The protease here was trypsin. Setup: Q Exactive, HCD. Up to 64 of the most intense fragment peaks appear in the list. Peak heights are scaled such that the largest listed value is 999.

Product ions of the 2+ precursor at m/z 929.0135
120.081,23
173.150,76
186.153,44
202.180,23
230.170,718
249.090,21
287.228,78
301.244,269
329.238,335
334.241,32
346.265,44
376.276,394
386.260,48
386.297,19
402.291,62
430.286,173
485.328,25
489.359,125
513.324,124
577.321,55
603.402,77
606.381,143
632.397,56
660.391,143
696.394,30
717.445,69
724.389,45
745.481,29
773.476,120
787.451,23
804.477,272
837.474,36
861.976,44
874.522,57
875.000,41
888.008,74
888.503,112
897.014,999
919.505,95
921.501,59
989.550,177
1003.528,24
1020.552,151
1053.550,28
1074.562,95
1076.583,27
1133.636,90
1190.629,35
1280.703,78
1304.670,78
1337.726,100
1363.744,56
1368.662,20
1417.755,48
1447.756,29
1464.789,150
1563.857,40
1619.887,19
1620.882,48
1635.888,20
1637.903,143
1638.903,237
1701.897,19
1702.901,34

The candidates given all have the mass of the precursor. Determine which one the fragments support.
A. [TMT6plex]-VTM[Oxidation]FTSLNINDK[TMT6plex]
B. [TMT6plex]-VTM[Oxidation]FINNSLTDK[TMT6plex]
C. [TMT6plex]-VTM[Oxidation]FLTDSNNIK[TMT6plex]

C; [TMT6plex]-VTM[Oxidation]FLTDSNNIK[TMT6plex]. b and y ions that find a matching peak: 7 for A, 9 for B and 16 for C.

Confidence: confident
Fragment ions:
120.081: immonium F
230.170: whole tag
301.244: a1
329.238: b1
376.276: y1
402.291: a2
430.286: b2
489.359: y2
513.324: b3-CH4SO
577.321: b3
603.402: y3
660.391: b4-CH4SO
696.394: a4
717.445: y4
724.389: b4
773.476: b5-CH4SO
787.451: y5-NH3
804.477: y5
837.474: b5
874.522: b6-CH4SO
897.014: p-CH4SO++
919.505: y6
989.550: b7-CH4SO
1003.528: y7-NH3
1020.552: y7
1053.550: b7
1076.583: b8-CH4SO
1133.636: y8
1190.629: b9-CH4SO
1280.703: y9
1304.670: b10-CH4SO
1363.744: y10-CH4SO
1368.662: b10
1417.755: b11-CH4SO
1464.789: y11-CH4SO